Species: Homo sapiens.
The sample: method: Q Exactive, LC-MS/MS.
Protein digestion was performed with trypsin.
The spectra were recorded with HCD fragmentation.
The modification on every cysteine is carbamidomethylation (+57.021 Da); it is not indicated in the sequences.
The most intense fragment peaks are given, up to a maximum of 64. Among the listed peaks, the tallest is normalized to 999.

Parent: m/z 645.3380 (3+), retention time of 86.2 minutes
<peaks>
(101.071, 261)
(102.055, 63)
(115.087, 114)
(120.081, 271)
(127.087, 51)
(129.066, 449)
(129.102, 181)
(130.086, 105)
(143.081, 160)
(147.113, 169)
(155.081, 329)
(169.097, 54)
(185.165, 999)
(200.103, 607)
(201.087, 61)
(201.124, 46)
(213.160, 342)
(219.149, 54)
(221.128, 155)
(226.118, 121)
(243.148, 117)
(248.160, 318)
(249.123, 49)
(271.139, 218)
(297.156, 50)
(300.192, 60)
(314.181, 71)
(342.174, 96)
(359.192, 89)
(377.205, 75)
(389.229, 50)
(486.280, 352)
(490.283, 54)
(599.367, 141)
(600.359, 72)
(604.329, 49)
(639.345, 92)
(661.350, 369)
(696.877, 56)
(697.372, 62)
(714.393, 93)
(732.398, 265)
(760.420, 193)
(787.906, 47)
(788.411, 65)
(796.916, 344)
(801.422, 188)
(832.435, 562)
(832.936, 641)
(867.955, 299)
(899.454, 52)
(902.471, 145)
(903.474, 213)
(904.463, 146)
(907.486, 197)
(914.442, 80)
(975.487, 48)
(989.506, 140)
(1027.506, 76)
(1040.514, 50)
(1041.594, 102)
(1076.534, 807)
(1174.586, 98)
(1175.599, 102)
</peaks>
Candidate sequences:
1. GAAAAEADRTLFVGNLETK [99%]
Modifications: none | Elemental formula: C83H136N24O29 | Calculated mass: 1932.9905 Da | Precursor mass error: +0.9 ppm | Protein's organism: Homo sapiens | Residues whose order the peaks leave open: G1-A2, D8-L11
Peak identities:
<peaks>
(101.071, 261) (a2)
(102.055, 63) (immonium E)
(115.087, 114) (internal AA-CO)
(120.081, 271) (immonium F)
(127.087, 51) (unassigned)
(129.066, 449) (b2)
(129.102, 181) (y1-H2O)
(130.086, 105) (y1-NH3)
(143.081, 160) (internal AA)
(147.113, 169) (y1)
(155.081, 329) (unassigned)
(169.097, 54) (unassigned)
(185.165, 999) (unassigned)
(200.103, 607) (b3)
(201.087, 61) (internal AE)
(201.124, 46) (unassigned)
(213.160, 342) (unassigned)
(219.149, 54) (unassigned)
(221.128, 155) (unassigned)
(226.118, 121) (unassigned)
(243.148, 117) (unassigned)
(248.160, 318) (y2)
(249.123, 49) (unassigned)
(271.139, 218) (b4)
(297.156, 50) (unassigned)
(300.192, 60) (unassigned)
(314.181, 71) (a5)
(342.174, 96) (b5)
(359.192, 89) (y3-H2O)
(377.205, 75) (y3)
(389.229, 50) (unassigned)
(486.280, 352) (unassigned)
(490.283, 54) (y4)
(599.367, 141) (unassigned)
(600.359, 72) (unassigned)
(604.329, 49) (y5)
(639.345, 92) (unassigned)
(661.350, 369) (y6)
(696.877, 56) (y12++)
(697.372, 62) (unassigned)
(714.393, 93) (unassigned)
(732.398, 265) (y13++)
(760.420, 193) (y7)
(787.906, 47) (y14-H2O++)
(788.411, 65) (y14-NH3++)
(796.916, 344) (y14++)
(801.422, 188) (unassigned)
(832.435, 562) (y15++)
(832.936, 641) (y15++ 13C)
(867.955, 299) (y16++)
(899.454, 52) (unassigned)
(902.471, 145) (unassigned)
(903.474, 213) (y17++)
(904.463, 146) (unassigned)
(907.486, 197) (y8)
(914.442, 80) (unassigned)
(975.487, 48) (unassigned)
(989.506, 140) (unassigned)
(1027.506, 76) (unassigned)
(1040.514, 50) (unassigned)
(1041.594, 102) (unassigned)
(1076.534, 807) (unassigned)
(1174.586, 98) (b12)
(1175.599, 102) (b12 13C)
</peaks>